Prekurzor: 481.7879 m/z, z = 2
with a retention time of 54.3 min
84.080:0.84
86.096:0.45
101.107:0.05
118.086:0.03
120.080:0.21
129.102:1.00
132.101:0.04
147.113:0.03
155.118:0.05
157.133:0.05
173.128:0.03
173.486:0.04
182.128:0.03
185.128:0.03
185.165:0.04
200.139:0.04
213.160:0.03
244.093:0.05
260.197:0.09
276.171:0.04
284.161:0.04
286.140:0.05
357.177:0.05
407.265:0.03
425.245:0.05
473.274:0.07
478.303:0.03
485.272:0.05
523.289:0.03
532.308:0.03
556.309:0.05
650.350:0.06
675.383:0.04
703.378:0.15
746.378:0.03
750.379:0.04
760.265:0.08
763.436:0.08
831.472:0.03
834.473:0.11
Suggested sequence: KALGDAFKL
Est. probability: 99%
Mods: none
Elemental formula: C45H75N11O12
Calculated monoisotopic mass: 961.5597 Da
Mass error: +1.6 ppm
Share of listed intensity explained: 61%
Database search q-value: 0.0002
Protein: Coiled-coil domain-containing protein 71L (CCDC71L, Q8N9Z2)
Location: 54-62
Order taken from the database: G4-D5
Marked peaks:
132.101 y1
260.197 y2
407.265 y3
478.303 y4
650.350 y6
763.436 y7
834.473 y8
200.139 b2
485.272 b5
556.309 b6
703.378 b7
831.472 b8
182.128 b2-18
101.107 a1
675.383 a7
473.274 parent-17^2+
244.093 internal-GDA
286.140 internal-LGD
357.177 internal-ALGD
84.080 imm. K-17
86.096 imm. L/I
120.080 imm. F

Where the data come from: The biological source of the sample is Homo sapiens. Conditions of this sample: run type: fraction series; strain: SK-N-MC expressing HLA-A*02:01; material: cells; health: Ewing sarcoma; treatment: interferon gamma; dose: 100 IU/mL; time: 24 h; extract: HLA class I peptides (bb7.2 immunoprecipitation); fraction: 2. The peptides were measured without protease digestion. MS instrument: Orbitrap Fusion | fragmentation: HCD.